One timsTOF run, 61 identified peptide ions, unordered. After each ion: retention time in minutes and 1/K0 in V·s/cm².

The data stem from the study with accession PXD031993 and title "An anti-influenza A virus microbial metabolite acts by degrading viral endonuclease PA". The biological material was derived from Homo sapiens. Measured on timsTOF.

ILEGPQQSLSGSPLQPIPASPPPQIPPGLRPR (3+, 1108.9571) RT 68.0 min; 1/K0 = 1.101
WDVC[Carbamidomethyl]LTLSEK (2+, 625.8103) RT 56.6 min; 1/K0 = 0.934
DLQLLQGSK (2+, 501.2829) RT 37.6 min; 1/K0 = 0.844
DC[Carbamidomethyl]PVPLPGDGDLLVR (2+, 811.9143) RT 65.6 min; 1/K0 = 1.050
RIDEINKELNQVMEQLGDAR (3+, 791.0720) RT 71.3 min; 1/K0 = 0.923
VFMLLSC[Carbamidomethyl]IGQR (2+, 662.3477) RT 69.8 min; 1/K0 = 0.980
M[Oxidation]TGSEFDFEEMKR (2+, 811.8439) RT 35.6 min; 1/K0 = 1.043
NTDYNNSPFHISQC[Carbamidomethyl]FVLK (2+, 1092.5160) RT 60.5 min; 1/K0 = 1.301
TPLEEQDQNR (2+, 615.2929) RT 9.3 min; 1/K0 = 0.918
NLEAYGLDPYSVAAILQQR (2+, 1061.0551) RT 83.5 min; 1/K0 = 1.216
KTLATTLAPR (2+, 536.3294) RT 17.1 min; 1/K0 = 0.892
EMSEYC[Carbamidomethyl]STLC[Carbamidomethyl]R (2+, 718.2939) RT 24.9 min; 1/K0 = 0.987
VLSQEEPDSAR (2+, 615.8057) RT 10.7 min; 1/K0 = 0.920
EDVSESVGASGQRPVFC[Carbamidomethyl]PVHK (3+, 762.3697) RT 28.7 min; 1/K0 = 0.975
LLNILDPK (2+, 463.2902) RT 52.8 min; 1/K0 = 0.818
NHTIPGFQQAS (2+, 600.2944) RT 27.4 min; 1/K0 = 0.920
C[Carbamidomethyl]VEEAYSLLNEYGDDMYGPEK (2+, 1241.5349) RT 68.9 min; 1/K0 = 1.282
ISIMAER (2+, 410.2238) RT 25.3 min; 1/K0 = 0.768
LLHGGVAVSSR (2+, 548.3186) RT 13.0 min; 1/K0 = 0.907
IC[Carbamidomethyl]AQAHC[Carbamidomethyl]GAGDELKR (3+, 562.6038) RT 8.2 min; 1/K0 = 0.850
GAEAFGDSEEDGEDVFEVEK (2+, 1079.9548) RT 51.1 min; 1/K0 = 1.199
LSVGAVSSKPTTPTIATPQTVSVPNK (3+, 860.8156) RT 44.5 min; 1/K0 = 0.983
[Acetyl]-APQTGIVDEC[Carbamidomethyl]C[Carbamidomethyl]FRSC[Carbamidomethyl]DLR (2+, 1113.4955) RT 47.0 min; 1/K0 = 1.231
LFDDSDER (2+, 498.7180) RT 17.8 min; 1/K0 = 0.856
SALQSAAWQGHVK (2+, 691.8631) RT 22.6 min; 1/K0 = 1.047
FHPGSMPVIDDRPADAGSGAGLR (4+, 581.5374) RT 38.7 min; 1/K0 = 0.872
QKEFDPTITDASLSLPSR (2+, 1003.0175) RT 51.1 min; 1/K0 = 1.183
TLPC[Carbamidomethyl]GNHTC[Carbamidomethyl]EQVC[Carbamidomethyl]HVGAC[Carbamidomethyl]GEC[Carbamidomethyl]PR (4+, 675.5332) RT 16.8 min; 1/K0 = 0.920
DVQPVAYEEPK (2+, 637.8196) RT 24.8 min; 1/K0 = 0.947
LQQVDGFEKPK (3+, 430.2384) RT 18.2 min; 1/K0 = 0.766
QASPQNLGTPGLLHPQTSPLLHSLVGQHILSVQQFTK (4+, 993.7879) RT 73.3 min; 1/K0 = 1.227
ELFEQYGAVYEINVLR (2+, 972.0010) RT 77.6 min; 1/K0 = 1.166
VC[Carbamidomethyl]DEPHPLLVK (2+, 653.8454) RT 25.2 min; 1/K0 = 0.980
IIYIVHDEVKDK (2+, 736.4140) RT 24.3 min; 1/K0 = 1.054
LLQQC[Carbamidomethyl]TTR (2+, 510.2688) RT 9.9 min; 1/K0 = 0.849
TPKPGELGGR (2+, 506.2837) RT 8.4 min; 1/K0 = 0.870
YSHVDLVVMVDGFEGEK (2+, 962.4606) RT 65.5 min; 1/K0 = 1.158
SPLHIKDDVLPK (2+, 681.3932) RT 29.1 min; 1/K0 = 1.022
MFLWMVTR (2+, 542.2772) RT 73.3 min; 1/K0 = 0.858
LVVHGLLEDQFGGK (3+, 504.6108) RT 47.7 min; 1/K0 = 0.797
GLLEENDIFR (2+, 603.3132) RT 56.6 min; 1/K0 = 0.915
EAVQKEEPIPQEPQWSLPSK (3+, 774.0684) RT 46.8 min; 1/K0 = 0.930
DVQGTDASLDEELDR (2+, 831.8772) RT 37.0 min; 1/K0 = 1.073
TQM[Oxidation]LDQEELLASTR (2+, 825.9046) RT 39.9 min; 1/K0 = 1.065
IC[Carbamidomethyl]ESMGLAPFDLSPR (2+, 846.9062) RT 68.3 min; 1/K0 = 1.082
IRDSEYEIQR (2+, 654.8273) RT 13.5 min; 1/K0 = 0.961
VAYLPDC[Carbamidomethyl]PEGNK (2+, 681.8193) RT 28.9 min; 1/K0 = 0.961
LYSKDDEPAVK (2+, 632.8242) RT 10.5 min; 1/K0 = 0.945
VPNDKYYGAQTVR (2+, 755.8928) RT 14.4 min; 1/K0 = 1.027
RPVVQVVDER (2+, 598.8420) RT 16.7 min; 1/K0 = 0.930
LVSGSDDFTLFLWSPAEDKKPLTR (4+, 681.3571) RT 74.1 min; 1/K0 = 0.918
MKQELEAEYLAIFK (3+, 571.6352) RT 65.6 min; 1/K0 = 0.867
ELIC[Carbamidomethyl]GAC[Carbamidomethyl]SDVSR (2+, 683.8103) RT 23.3 min; 1/K0 = 0.978
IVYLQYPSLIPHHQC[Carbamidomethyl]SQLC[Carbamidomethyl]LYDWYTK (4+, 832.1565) RT 73.8 min; 1/K0 = 0.908
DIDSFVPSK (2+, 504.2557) RT 38.8 min; 1/K0 = 0.839
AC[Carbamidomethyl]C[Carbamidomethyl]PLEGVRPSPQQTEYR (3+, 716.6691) RT 28.6 min; 1/K0 = 0.892
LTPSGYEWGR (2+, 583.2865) RT 33.0 min; 1/K0 = 0.901
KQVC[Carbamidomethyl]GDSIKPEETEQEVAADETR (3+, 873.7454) RT 21.6 min; 1/K0 = 0.972
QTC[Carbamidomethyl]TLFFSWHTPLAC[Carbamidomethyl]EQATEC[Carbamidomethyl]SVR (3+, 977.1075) RT 69.0 min; 1/K0 = 1.037
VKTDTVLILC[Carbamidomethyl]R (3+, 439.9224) RT 37.6 min; 1/K0 = 0.772
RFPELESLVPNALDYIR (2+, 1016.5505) RT 81.4 min; 1/K0 = 1.210